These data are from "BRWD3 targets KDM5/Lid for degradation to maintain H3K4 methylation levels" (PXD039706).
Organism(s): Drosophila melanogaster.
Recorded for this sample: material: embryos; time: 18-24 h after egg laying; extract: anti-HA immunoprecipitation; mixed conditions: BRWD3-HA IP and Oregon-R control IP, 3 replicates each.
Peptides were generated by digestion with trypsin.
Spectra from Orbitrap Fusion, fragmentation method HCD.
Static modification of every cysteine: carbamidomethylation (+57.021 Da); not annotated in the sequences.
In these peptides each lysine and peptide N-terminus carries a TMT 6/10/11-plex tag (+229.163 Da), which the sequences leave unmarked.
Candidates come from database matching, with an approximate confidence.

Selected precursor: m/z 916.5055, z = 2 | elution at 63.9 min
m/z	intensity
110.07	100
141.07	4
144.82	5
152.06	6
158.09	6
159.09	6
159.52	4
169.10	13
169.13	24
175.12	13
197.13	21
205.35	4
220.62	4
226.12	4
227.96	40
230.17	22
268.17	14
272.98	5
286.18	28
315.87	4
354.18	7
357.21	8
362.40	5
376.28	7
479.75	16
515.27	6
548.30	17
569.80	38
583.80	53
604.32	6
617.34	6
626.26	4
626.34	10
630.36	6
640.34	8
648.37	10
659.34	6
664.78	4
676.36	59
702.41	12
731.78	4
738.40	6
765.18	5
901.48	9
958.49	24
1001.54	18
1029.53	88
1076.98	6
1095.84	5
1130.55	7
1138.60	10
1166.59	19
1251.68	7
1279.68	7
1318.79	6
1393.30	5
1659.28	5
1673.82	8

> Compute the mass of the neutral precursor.
Take the m/z, subtract 1.00728, multiply what remains by 2, and you get 1830.996 Da.

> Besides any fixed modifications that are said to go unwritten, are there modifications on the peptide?
No, there is none to report.

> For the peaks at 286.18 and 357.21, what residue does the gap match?
The interval measures 71.03 and matches alanine (A), residue mass 71.04.

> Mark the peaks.
| m/z | ion |
|---|---|
| 286.18 | y3 |
| 357.21 | y4 |
| 548.30 | b3 |
| 676.36 | b4 |
| 901.48 | b6 |
| 958.49 | b7 |
| 1029.53 | b8 |
| 1166.59 | b9 |
| 583.80 | b9^2 |
| 1279.68 | b10 |
| 640.34 | b10^2 |
| 738.40 | b12^2 |
| 268.17 | y3-H2O |
| 659.34 | b4-NH3 |
| 648.37 | a4 |
| 1001.54 | a8 |
| 1138.60 | a9 |
| 1251.68 | a10 |
| 169.10 | AP internal |
| 169.13 | PV-CO internal |
| 197.13 | PV internal |
| 226.12 | QP internal |
| 354.18 | QPQ internal |
| 604.32 | PQGAHL internal |
| 110.07 | imm H |
| 230.17 | cleaved tag |

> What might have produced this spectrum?
NGFQPQGAHLPVAPVA - 0.99

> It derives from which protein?
Larval cuticle protein 65Ag1 (Lcp65Ag1, C0HL64), residues 90 to 105; it is shared, with other genes numbering 5.

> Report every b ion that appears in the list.
b3, b4, b6, b7, b8, b9, b10 and b12.

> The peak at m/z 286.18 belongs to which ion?
What appears at m/z 286.18 is y3, namely the last 3 residues (PVA), charge 1+.

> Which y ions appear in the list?
y3 and y4.